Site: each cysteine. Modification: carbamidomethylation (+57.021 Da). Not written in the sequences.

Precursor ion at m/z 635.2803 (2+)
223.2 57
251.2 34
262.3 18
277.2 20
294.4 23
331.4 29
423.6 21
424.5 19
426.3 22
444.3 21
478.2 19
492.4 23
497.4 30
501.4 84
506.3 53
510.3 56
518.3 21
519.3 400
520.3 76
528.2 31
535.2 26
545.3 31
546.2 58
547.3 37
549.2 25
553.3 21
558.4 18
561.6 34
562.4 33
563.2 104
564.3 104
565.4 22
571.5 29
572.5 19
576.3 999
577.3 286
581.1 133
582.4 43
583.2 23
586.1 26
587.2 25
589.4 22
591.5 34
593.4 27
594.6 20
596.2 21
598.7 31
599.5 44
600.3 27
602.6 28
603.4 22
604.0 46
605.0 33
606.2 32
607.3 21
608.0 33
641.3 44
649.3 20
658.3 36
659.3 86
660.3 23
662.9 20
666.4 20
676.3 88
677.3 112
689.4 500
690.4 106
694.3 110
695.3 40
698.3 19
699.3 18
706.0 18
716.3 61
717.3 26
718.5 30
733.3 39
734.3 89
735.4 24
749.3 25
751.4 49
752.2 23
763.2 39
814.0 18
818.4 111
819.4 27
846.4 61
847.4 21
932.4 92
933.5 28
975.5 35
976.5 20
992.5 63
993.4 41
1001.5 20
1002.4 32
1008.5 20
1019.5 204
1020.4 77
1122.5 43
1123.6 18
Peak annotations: 576.3 y5 | 689.4 y6 | 519.3 y4 | 577.3 y5 isotope | 1019.5 y9 | 581.1 b5 | 677.3 b6-NH3 | 818.4 y7 | 694.3 b6 | 690.4 y6 isotope | 564.3 b5-NH3 | 563.2 b5-H2O | 932.4 y8 | 734.3 b7-NH3 | 676.3 b6-H2O | 501.4 y9-H2O++ or y4-H2O | 1020.4 y9 isotope | 520.3 y4 isotope | 223.2 a2 | 751.4 b7 | 695.3 b6 isotope | 733.3 b7-H2O | 251.2 b2 | 933.5 y8 isotope | 819.4 y7 isotope | 735.4 b7-NH3 isotope | 752.2 b7 isotope | 565.4 b5-NH3 isotope | 1008.5 b9
Match: SYSNELGPCSR (prob. 99%)
Formula: C51H80N16O20S
Theoretical neutral mass: 1268.5456 Da
Mass error: +0.4 ppm
Share of listed intensity explained: 65%
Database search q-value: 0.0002
Protein match: GILT-like protein 3 (GILT3, Q9VCK2)
Residues: 125-135
Order not fixed by the main ion series: S1-Y2, P8-C9, S10-R11

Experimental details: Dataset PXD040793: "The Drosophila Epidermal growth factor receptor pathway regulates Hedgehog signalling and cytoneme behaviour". The sample comes from Drosophila melanogaster. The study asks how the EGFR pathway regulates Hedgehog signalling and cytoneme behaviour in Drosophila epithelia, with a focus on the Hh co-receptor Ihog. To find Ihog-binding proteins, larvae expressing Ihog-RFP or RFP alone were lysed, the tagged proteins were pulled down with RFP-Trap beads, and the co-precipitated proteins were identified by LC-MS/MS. Larvae expressing UAS-Ihog-RFP or UAS-RFP (act-Gal4, Gal80ts, 18 h); RFP-Trap agarose immunoprecipitation; single SDS-PAGE gel slice, in-gel trypsin digestion; nanoLC C18 150 min gradient; LTQ-Orbitrap Velos DDA top20 CID. Sample details: material: whole larvae; genotype: act-Gal4, Gal80ts > UAS-Ihog-RFP; treatment: RFP-Trap pull-down of Ihog-RFP; time: 18 h transgene expression; extract: RFP-Trap immunoprecipitate. Protein digestion was performed with trypsin. Which instrument and fragmentation? LTQ Orbitrap Velos and CID. Fragment masses are of low resolution, good to about 0.5 m/z.